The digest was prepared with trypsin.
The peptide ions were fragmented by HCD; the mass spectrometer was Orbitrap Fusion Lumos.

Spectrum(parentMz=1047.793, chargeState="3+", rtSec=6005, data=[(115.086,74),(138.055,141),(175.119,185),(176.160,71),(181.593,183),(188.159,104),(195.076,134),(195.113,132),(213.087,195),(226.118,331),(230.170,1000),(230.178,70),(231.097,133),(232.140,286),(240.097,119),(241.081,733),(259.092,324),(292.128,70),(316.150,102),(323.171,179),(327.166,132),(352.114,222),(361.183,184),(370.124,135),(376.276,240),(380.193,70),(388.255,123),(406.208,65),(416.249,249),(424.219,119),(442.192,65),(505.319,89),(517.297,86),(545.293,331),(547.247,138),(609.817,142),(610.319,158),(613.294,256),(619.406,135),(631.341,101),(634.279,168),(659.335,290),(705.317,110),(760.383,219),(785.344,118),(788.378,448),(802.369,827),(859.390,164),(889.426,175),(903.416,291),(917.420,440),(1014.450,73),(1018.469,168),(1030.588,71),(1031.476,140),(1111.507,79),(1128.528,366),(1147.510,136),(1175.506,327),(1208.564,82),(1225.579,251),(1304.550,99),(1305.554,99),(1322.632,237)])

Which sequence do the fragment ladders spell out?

Precursor m/z = 1047.793, charge = 3+, neutral mass = 3140.357 Da.

y ions, from the C-terminus, starting at water plus a proton (19.018):
y1 175.119: +156.101 = R
y2 232.140: +57.021 = G
y3 361.183: +129.043 = E
y ion 547.247: +186.064 = a mass that would fit W, or A + D, or E + G
y ion 634.279: +87.032 = S
y ion 705.317: +71.038 = A
y ion 802.369: +97.052 = P
y ion 903.416: +101.047 = T
y ion 1031.476: +128.060 = Q
y ion 1128.528: +97.052 = P
y ion 1225.579: +97.051 = P
y ion 1322.632: +97.053 = P
Taking the last y ion from MH+ leaves 1818.73 = a gap that this step does not resolve

b ladder from the N-terminus, baseline proton = 1.007:
b1 416.249: +415.242 = W with the terminal +229.16
b2 545.293: +129.044 = E
b3 659.335: +114.042 = N
b4 788.378: +129.043 = E
b5 917.420: +129.042 = E
b7 1175.506: +258.086 = perhaps E + E
b8 1304.550: +129.044 = E

Given the precursor mass, the b ion at 1304.550 and the y ion at 1322.632 break bonds that are 515.19 apart: a gap that this step does not resolve

Reading, N- to C-terminus: (tmt)-WENEE<gap 258.086>E<gap 515.19>PPPQTPAS<gap 186.064>EGR (unresolved stretches are given as masses).

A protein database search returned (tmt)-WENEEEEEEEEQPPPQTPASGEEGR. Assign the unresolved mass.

EE weighs 258.085, for the gap of 258.086.
EEEQ weighs 515.186, for the gap of 515.19.
GE weighs 186.064, for the gap of 186.064.
Peptide mass: 3140.353 Da (calculated).

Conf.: firm, 99%
Annotated peaks:
y1: 175.12
y2: 232.14
y3: 361.18
y5: 547.25
y6: 634.28
y7: 705.32
y8: 802.37
y9: 903.42
y10: 1031.48
y11: 1128.53
y12: 1225.58
y12++: 613.29
y13: 1322.63
b1: 416.25
b2: 545.29
b3: 659.34
b4: 788.38
b5: 917.42
b7: 1175.51
b8: 1304.55
y8-NH3: 785.34
y10-NH3: 1014.45
y11-NH3: 1111.51
y12-NH3: 1208.56
a1: 388.26
a2: 517.30
a3: 631.34
a4: 760.38
a5: 889.43
a7: 1147.51
PP internal: 195.11
QP internal: 226.12
EE-CO internal: 231.10
EE-H2O internal: 241.08
EE internal: 259.09
QPP internal: 323.17
PQT internal: 327.17
PPQT internal: 424.22
PASGE internal: 442.19
cleaved tag: 230.17
b8 13C: 1305.55